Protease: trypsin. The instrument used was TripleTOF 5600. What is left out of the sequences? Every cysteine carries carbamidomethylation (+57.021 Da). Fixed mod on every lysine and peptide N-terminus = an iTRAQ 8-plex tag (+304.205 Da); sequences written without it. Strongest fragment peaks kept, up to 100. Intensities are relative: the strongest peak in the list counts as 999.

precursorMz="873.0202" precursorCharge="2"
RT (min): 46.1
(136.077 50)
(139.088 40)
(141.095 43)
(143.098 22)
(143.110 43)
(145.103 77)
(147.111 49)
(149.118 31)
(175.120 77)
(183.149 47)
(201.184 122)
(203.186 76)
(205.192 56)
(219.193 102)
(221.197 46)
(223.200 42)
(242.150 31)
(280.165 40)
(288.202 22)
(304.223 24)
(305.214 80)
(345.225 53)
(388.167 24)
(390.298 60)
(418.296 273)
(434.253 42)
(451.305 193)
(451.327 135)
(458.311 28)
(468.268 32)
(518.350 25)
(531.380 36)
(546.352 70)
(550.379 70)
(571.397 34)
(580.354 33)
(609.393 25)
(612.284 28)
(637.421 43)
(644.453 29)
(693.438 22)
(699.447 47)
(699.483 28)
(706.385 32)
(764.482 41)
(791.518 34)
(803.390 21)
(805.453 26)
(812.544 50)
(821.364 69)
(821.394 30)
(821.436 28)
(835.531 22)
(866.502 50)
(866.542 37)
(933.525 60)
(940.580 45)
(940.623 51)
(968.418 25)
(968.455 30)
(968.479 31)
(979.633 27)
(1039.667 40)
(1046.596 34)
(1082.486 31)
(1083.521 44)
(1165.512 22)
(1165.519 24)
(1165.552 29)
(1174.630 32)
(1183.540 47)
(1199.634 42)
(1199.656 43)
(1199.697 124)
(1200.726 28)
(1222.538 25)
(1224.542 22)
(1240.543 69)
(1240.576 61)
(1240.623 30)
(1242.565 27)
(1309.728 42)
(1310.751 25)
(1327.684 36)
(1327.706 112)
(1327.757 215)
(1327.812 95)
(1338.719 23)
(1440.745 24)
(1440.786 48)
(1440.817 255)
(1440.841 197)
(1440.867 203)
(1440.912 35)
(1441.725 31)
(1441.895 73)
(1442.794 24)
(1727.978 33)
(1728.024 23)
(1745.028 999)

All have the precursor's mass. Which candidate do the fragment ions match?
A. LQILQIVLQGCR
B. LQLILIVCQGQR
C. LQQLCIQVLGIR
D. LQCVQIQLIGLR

It is D, LQCVQIQLIGLR. Count of matched b and y ions: 5 for A, 5 for B, 8 for C and 17 for D.

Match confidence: secure, 99%
Fragment matches:
mz,ion
175.120,y1
288.202,y2
305.214,tag ion
345.225,y3
388.167,int QCV
390.298,a1
418.296,b1
458.311,y4
546.352,b2
571.397,y5
699.447,y6
706.385,b3
805.453,b4
812.544,y7
933.525,b5
940.580,y8
1039.667,y9
1046.596,b6
1199.697,y10
1327.757,y11
1440.817,b10-NH3